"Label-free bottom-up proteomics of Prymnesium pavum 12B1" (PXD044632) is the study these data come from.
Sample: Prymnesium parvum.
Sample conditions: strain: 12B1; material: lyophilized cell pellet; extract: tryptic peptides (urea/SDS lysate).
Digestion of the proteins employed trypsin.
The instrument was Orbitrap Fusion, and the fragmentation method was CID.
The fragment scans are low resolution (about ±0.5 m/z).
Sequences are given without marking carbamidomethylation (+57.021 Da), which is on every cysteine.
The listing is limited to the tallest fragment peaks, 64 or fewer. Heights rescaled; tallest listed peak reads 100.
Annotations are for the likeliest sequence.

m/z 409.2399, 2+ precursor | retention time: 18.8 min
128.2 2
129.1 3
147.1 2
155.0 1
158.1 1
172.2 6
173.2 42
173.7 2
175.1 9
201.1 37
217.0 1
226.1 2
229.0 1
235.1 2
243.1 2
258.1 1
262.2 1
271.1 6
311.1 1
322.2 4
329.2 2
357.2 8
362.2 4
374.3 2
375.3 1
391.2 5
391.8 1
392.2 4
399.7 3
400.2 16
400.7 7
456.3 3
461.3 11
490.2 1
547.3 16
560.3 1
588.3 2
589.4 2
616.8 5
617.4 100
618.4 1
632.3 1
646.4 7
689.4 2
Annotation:
* 362.2 = y4
* 461.3 = y5 +V
* 617.4 = y7 +GV
* 201.1 = b2 +TV
* 357.2 = b4 +GV
* 456.3 = b5 +V
* 129.1 = y1-H2O
* 173.2 = a2
* 400.2 = precursor-H2O²⁺
* 618.4 = y7 isotope
Sequences that fit:
1. TVGVVGTGK (confident, 98%)
Modifications: none; Chemical formula: C35H64N10O12; Calculated mass: 816.4705 Da; Intensity explained: 68%; Bonds covered: 3 of 8; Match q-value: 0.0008; Protein: D-lactate dehydrogenase (AB1Y20_007497, A0AB34IZ01); Species: Prymnesium parvum; Neutral mass: 816.465 Da; Order taken from the database: T1-V2, G3-V4, G6-K9